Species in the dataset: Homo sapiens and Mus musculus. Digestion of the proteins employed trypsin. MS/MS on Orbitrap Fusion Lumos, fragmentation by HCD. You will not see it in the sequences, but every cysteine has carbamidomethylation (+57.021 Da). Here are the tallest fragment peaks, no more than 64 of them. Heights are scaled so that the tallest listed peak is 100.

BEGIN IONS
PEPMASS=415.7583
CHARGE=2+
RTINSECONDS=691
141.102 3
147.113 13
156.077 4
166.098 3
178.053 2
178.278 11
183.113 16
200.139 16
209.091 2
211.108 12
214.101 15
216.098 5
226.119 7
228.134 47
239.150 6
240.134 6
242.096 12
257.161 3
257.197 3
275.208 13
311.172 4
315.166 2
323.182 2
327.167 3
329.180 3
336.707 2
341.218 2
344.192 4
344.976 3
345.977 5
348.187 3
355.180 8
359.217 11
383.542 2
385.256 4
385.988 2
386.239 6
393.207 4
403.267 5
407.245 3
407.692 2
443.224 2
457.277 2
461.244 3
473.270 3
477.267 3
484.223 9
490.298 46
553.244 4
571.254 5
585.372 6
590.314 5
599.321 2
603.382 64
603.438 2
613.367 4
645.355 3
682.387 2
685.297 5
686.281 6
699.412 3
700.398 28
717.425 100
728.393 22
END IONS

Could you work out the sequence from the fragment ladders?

The 2+ precursor ion, m/z 415.7583, has neutral mass 829.502 Da.

y-ion ladder, read starting at the C-terminus, from H2O plus a proton (19.018):
y1 147.113: +128.095 = K
y2 275.208: +128.095 = K
y3 403.267: +128.059 = Q
y4 490.298: +87.031 = S
y5 603.382: +113.084 = L/I
y6 717.425: +114.043 = N
Going from the last y ion to the whole peptide (MH+): 113.08 = L/I

For the b series, read from the N-terminus and start from a proton (1.007):
b2 228.134: +227.127 = a gap (could be A + R, or L/I + N, or Q + V, in either order)
b3 341.218: +113.084 = L/I

The matched sequence, INLSQKK, has a theoretical mass of 829.502 Da. Caveat: nothing in these steps tells L from I.

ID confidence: near certain, 99%
Fragment assignments:
y1+: 147.113
a2+: 200.139
b2-NH3+: 211.108
internal SQ: 216.098
b2+: 228.134
internal QK: 257.161
y2-H2O+: 257.197
y2+: 275.208
internal LSQ-H2O: 311.172
internal NLS: 315.166
internal LSQ: 329.180
b3+: 341.218
internal SQK: 344.192
y6++: 359.217
y3-H2O+: 385.256
y3-NH3+: 386.239
y3+: 403.267
parent-NH3++: 407.245
internal NLSQ: 443.224
internal LSQK: 457.277
y4-NH3+: 473.270
y4+: 490.298
y5-H2O+: 585.372
y5+: 603.382
y6-H2O+: 699.412
y6-NH3+: 700.398
y6+: 717.425